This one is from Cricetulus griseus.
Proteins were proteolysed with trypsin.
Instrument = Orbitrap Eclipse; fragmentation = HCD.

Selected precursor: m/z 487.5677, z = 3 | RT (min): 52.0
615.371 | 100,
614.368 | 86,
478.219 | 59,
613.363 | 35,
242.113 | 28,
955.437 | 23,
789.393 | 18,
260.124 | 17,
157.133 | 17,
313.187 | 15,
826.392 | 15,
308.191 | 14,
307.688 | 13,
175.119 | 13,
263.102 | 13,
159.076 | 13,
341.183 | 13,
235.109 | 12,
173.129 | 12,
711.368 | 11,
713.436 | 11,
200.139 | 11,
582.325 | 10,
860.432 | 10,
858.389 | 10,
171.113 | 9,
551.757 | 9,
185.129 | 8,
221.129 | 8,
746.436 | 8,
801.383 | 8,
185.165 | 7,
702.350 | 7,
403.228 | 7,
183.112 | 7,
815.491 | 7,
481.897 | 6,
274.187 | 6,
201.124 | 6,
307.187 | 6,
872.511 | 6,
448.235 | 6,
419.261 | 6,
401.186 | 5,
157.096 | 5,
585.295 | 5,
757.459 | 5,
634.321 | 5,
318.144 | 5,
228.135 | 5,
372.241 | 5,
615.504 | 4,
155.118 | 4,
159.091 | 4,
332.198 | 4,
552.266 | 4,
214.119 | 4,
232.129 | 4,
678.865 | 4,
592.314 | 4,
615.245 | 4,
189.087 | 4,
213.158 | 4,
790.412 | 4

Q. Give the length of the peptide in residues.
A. The peptide has 13 residues.

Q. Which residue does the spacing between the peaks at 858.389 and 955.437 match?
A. Peak-to-peak difference 97.048; matches proline (P), residue mass 97.053.

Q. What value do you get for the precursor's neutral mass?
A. It comes to 1459.681 Da, via (m/z − 1.00728) × 3.

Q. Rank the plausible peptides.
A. GLSTFPGSEHC(+57.02)LR (almost certain, 99%)

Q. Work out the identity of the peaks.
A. 171.113: b2, 175.119: y1, 242.113: int PGS, 341.183: b4-H2O, 401.186: y6^2, 448.235: y3, 478.219: y8^2, 481.897: precursor-NH3^3, 551.757: y9^2, 585.295: y4, 702.350: y12^2, 801.383: y6, 858.389: y7, 955.437: y8

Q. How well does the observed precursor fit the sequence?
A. Theory gives m/z 487.5699; the error is then -4.5 ppm.

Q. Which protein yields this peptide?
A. 28S rRNA (cytosine-C(5))-methyltransferase (H671_4g11615, A0A061IBM6), residues 631 to 643 (shared; other genes: 2).

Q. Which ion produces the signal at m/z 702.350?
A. That peak, m/z 702.350, is y12^2: the last 12 residues (LSTFPGSEHCLR), charge 2+.

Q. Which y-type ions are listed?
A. y1, y3, y4, y6, y7, y8, y9 and y12.